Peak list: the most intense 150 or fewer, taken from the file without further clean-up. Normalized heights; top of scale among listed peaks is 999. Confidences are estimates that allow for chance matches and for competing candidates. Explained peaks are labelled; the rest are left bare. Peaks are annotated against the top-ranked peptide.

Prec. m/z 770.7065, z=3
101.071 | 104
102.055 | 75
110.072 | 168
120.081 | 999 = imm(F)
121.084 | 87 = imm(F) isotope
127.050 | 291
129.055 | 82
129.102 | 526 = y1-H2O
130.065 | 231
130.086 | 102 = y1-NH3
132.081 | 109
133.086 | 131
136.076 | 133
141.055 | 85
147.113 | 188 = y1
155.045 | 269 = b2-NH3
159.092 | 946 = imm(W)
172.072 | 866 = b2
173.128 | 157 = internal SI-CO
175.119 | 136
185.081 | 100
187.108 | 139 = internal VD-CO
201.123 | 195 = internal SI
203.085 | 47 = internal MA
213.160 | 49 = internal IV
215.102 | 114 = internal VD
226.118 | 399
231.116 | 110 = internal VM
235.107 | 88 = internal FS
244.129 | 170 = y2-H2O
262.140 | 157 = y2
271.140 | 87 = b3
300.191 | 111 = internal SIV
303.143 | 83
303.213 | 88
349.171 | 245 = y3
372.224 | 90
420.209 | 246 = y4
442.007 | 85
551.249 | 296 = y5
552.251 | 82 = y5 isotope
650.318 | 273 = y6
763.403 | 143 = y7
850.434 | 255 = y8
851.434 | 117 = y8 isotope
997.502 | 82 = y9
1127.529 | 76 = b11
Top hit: GNVDVDKLNGDWFSIVMASDK
Probability correct: 0.99
Other candidates: none
Modifications: none
Elemental formula: C101H156N26O34S
Calculated monoisotopic mass: 2309.0998 Da
Mass error: -0.9 ppm
Bonds covered: 12 of 20
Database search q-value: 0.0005
Protein: Alpha-2u globulin (Mup5, Q9JJI2)
Residues: 27-47
Taxon: Rattus norvegicus
Observed mass: 2309.098 Da

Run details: The sample derives from Rattus norvegicus. The study defines the protein composition of scent marks deposited by female rats and compares it with voided urine and clitoral gland extracts to identify the tissue origin of scent proteins. Samples come from Brown Norway and Wistar Han laboratory females and from wild-caught females, and were analysed by label-free quantitative proteomics. Recorded for this sample: method: nanoLC-MS/MS, data-dependent acquisition, label-free. The digesting enzyme was trypsin.